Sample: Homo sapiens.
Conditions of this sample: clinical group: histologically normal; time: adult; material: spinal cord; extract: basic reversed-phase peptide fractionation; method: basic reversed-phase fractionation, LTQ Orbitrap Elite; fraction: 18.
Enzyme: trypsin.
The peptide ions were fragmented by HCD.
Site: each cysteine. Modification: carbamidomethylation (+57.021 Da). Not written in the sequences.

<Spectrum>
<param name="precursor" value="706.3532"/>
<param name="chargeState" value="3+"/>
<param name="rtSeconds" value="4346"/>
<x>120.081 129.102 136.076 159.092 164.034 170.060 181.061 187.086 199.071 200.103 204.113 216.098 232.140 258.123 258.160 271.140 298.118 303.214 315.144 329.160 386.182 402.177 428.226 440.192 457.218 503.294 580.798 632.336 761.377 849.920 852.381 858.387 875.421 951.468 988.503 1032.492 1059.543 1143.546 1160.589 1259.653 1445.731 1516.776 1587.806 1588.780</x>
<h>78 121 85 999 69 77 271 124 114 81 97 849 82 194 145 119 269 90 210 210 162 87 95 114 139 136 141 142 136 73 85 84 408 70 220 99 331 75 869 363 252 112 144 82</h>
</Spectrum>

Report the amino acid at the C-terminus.
Lysine, written K.

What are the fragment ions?
y1-H2O: 129.102
imm. W: 159.092
b2-NH3: 199.071
internal QA: 200.103
b2: 216.098
internal AW: 258.123
internal QAA: 271.140
y2: 303.214
internal QW: 315.144
internal AAW: 329.160
internal WQA: 386.182
b3: 402.177
internal AAWV: 428.226
internal WQAA: 457.218
y4: 503.294
y10(2+): 580.798
y5: 632.336
y6: 761.377
y15-NH3(2+): 849.920
b7: 858.387
y7: 875.421
y16(2+): 951.468
y8: 988.503
y9: 1059.543
y10: 1160.589
y11: 1259.653
y12: 1445.731
y13: 1516.776
y14: 1587.806

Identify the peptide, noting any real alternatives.
SQWQAAWVTALNEEAERK (confidence 0.99)

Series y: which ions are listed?
y2, y4, y5, y6, y7, y8, y9, y10, y11, y12, y13, y14 and y16.

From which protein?
C2 domain-containing protein 2 (C2CD2, Q9Y426), residues 75 to 92.